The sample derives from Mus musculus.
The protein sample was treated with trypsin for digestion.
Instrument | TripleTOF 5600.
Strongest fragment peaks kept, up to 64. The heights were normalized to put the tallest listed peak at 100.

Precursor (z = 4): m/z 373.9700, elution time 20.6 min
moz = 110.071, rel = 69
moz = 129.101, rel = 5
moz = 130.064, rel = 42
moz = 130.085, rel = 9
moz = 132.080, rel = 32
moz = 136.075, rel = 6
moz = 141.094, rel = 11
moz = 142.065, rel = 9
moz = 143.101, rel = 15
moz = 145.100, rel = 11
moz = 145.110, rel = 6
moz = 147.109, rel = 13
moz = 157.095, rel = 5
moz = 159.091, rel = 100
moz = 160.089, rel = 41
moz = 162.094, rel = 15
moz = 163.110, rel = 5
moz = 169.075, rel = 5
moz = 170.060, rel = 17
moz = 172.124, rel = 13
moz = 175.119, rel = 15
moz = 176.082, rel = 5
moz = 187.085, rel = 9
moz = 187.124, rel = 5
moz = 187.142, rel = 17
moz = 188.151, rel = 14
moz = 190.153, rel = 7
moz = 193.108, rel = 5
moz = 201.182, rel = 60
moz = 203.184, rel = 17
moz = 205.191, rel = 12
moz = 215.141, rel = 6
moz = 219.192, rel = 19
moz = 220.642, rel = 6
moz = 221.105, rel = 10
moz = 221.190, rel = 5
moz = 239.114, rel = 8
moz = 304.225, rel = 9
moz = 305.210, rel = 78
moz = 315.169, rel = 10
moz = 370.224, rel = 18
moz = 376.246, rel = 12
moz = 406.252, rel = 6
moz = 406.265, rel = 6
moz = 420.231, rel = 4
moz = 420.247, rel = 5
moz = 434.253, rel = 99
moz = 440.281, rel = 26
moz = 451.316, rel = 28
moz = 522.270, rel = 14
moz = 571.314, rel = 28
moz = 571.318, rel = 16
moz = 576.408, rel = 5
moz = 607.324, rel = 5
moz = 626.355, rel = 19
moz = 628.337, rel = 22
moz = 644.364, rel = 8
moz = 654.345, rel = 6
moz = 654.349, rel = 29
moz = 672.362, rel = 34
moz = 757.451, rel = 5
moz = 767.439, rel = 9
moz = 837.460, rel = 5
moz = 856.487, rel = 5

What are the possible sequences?
(itraq8)-EHTLAWK(itraq8), 98%

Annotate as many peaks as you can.
159.09 -> imm. W; 434.25 -> b1; 110.07 -> imm. H; 672.36 -> b3; 654.35 -> b3-H2O; 571.31 -> b2; 451.32 -> y1; 767.44 -> b4-H2O; 644.36 -> a3; 406.27 -> a1; 856.49 -> b5

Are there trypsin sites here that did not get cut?
The peptide contains none.